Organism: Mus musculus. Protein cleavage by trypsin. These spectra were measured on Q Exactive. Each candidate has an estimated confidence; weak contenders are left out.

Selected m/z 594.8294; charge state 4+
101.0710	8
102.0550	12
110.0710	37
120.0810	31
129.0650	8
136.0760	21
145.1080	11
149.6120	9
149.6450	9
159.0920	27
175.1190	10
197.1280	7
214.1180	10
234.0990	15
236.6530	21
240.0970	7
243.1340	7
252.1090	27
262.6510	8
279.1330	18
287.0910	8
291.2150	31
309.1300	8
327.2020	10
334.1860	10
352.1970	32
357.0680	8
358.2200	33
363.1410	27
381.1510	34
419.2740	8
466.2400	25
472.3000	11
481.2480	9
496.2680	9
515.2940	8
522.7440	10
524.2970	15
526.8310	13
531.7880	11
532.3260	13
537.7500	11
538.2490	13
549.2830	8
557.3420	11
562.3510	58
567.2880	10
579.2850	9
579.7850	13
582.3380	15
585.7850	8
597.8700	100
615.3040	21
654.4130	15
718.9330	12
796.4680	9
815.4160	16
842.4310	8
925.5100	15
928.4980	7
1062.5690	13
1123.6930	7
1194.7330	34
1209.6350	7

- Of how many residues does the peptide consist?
  A total of 18 residues.

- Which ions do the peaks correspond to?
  {"imm(H)": 110.0710, "b2": 358.2200, "imm(F)": 120.0810, "y1": 291.2150, "b4": 615.3040, "imm(Y)": 136.0760, "y6": 925.5100, "y3": 582.3380, "y7": 1062.5690, "imm(E)": 102.0550, "tag ion": 145.1080, "y7²⁺": 531.7880, "int(IGGV)": 327.2020, "int(GGV)": 214.1180, "y5": 796.4680, "y2": 419.2740, "imm(Q)": 101.0710, "b7": 842.4310, "y8": 1209.6350}

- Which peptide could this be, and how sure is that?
  (+144.10)-VNPC(+57.02)IGGVILFHETLYQK(+144.10), probability 0.99

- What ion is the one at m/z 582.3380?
  At m/z 582.3380 the ion is y3, which denotes the last 3 residues (YQK), charge 1+.